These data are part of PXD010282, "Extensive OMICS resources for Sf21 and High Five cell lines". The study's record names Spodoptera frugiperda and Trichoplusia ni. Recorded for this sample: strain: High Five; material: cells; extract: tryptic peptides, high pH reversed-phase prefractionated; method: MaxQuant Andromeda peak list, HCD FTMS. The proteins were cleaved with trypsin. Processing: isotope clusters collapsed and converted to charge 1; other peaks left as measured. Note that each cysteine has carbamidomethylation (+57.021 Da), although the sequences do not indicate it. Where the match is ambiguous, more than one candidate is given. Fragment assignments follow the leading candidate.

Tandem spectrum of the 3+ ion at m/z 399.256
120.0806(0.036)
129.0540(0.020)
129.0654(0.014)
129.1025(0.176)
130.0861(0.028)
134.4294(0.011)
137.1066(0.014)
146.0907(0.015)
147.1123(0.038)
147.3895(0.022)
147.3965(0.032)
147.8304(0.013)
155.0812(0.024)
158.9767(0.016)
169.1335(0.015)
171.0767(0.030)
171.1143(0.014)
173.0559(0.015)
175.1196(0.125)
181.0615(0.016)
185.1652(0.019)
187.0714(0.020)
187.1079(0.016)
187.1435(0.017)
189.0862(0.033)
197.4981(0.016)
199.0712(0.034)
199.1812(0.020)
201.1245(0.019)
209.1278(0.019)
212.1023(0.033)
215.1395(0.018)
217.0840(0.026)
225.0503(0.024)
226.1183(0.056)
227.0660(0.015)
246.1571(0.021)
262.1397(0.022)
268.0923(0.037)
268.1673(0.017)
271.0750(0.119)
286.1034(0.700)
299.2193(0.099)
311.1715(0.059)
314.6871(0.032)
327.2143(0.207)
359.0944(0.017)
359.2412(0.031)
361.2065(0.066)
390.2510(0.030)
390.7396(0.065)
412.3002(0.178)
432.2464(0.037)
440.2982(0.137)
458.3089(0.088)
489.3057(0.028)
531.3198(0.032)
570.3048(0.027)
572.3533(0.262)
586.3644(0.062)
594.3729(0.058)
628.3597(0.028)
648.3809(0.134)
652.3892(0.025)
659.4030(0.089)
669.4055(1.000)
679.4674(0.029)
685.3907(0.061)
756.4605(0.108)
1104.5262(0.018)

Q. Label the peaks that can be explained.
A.
147.1123 y1
262.1397 y2
361.2065 y3
489.3057 y4
659.4030 y6
756.4605 y7
327.2143 b3
440.2982 b4
594.3729 b6
129.1025 y1-H2O
130.0861 y1-NH3
299.2193 a3
412.3002 a4

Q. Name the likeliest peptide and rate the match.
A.
  RGIIPGIKVDK - 99%

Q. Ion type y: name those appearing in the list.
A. y1, y2, y3, y4, y6 and y7.